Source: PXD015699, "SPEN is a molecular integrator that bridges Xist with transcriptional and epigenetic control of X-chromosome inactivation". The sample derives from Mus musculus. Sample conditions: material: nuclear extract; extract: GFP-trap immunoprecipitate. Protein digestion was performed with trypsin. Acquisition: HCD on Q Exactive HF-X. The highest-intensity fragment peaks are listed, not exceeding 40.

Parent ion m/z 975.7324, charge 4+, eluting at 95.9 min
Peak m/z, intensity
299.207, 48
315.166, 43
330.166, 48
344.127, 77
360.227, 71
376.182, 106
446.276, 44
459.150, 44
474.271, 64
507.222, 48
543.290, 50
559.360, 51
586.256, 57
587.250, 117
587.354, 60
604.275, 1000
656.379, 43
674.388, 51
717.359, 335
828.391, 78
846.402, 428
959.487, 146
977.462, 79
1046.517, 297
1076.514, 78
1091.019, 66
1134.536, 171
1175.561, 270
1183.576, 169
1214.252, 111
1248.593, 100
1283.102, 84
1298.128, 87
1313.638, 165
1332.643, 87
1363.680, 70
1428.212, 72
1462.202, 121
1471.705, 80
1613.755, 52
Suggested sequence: IFVGGLSPDTPEEKIREYFGGFGEVESIELPMDNK
Match confidence: 90%
Elemental formula: C176H267N41O57S
Calculated mass: 3898.8975 Da
Mass error: +0.8 ppm
Share of listed intensity explained: 72%
Cleavages seen: 13 of 34
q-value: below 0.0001
Measured neutral mass: 3898.900 Da
Order not fixed by the main ion series: I1-V3, P8-E24, D33-K35
Matched peaks:
- 315.166: int GGLS
- 330.166: int ESI
- 344.127: int PMD
- 360.227: b3
- 376.182: y3
- 446.276: a5
- 474.271: b5
- 507.222: y4
- 559.360: a6
- 587.250: y5-NH3
- 587.354: b6
- 604.275: y5
- 656.379: b7-H2O
- 674.388: b7
- 717.359: y6
- 828.391: y7-H2O
- 846.402: y7
- 959.487: y8
- 1046.517: y9
- 1175.561: y10
- 1313.638: b24^2+
- 1462.202: b27-H2O^2+
- 1613.755: y28^2+